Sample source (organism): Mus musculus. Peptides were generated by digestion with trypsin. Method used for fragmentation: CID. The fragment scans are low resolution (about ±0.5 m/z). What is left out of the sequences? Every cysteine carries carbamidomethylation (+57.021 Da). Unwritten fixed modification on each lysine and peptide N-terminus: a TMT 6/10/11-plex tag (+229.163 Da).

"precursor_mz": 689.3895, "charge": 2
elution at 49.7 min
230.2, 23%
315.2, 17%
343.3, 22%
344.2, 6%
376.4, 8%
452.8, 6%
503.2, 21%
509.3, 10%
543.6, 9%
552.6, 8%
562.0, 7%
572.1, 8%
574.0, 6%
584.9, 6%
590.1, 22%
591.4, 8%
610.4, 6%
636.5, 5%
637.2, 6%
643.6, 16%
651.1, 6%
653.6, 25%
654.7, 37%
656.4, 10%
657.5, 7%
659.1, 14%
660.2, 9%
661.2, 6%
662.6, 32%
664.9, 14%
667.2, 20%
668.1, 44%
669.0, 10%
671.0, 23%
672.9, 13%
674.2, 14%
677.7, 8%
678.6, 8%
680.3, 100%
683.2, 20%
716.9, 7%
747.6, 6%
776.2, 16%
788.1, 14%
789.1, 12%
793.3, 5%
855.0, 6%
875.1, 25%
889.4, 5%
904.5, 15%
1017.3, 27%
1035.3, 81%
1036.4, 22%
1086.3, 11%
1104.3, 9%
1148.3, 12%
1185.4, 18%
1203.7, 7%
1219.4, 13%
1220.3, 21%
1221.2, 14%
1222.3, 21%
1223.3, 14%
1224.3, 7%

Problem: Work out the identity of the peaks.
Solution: 788.1 y7; 875.1 y8 +S; 1035.3 y9 +C; 343.3 b1 +I; 503.2 b2 +C; 590.1 b3 +S; 776.2 b5 +VS; 904.5 b6 +Q; 1017.3 b7 +L; 1104.3 b8 +S; 572.1 b3-H2O; 1086.3 b8-H2O; 1185.4 b9-H2O; 315.2 a1; 562.0 a3; 671.0 b4-H2O or y6-H2O; 680.3 p-H2O++; 1036.4 y9 isotope

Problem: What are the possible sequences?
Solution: ICSVSQLSVR - 99%

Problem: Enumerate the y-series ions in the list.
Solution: y7, y8 and y9.

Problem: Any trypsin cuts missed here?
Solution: None present.

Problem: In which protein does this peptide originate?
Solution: Trafficking protein particle complex subunit 9 (Trappc9, Q3U0M1), residues 38 to 47.

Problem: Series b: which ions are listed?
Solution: b1, b2, b3, b5, b6, b7 and b8.